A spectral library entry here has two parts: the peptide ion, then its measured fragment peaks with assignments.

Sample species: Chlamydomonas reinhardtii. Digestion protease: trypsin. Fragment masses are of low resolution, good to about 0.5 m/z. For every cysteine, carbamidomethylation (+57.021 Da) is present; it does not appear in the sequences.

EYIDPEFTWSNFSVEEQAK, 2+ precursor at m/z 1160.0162
604.44 / 46 y5,
790.44 / 64 y7,
829.37 / 36,
830.06 / 34,
891.14 / 30 y15-H2O++,
894.46 / 59 b7,
900.10 / 230 y15++,
937.59 / 36 y8,
957.57 / 59 y16++,
995.53 / 44 b8,
1051.63 / 43 y9,
1055.32 / 29,
1058.63 / 32,
1062.99 / 999,
1064.27 / 31,
1068.47 / 24,
1076.79 / 29,
1106.30 / 32,
1121.78 / 31,
1138.66 / 148 y10,
1139.74 / 52 y10 M+1,
1141.74 / 51,
1142.64 / 25,
1181.54 / 28 b9,
1243.49 / 191,
1244.35 / 120,
1245.21 / 51,
1252.39 / 27,
1324.73 / 148 y11,
1325.81 / 71 y11 M+1,
1377.12 / 34,
1416.63 / 108,
1417.79 / 44,
1425.82 / 142 y12,
1426.84 / 77 y12 M+1,
1572.83 / 62 y13,
1573.77 / 30 y13 M+1,
1798.94 / 84 y15,
1799.90 / 62 y15 M+1,
1914.93 / 29
Confidence: confident, 99%

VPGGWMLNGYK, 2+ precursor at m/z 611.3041
474.26 / 19,
481.30 / 22 y4,
509.65 / 157,
510.85 / 21,
511.60 / 29,
529.53 / 19,
544.91 / 45,
553.34 / 21,
554.22 / 21,
559.23 / 120,
561.99 / 999 y10++,
562.89 / 198,
573.41 / 44,
575.00 / 49,
576.09 / 24,
591.15 / 29,
593.32 / 52,
594.31 / 77 y5,
596.31 / 45,
599.58 / 21,
600.50 / 26,
602.05 / 31,
603.00 / 74,
632.00 / 37,
661.99 / 26,
681.41 / 34,
718.46 / 31,
719.27 / 33,
725.43 / 40 y6,
726.51 / 22 y6 M+1,
744.52 / 21,
763.63 / 216,
764.49 / 74,
794.00 / 72,
795.14 / 19,
911.54 / 22 y7,
912.48 / 21,
1025.59 / 95 y9,
1026.53 / 66 y9 M+1,
1027.55 / 21
Confidence: confident, 99%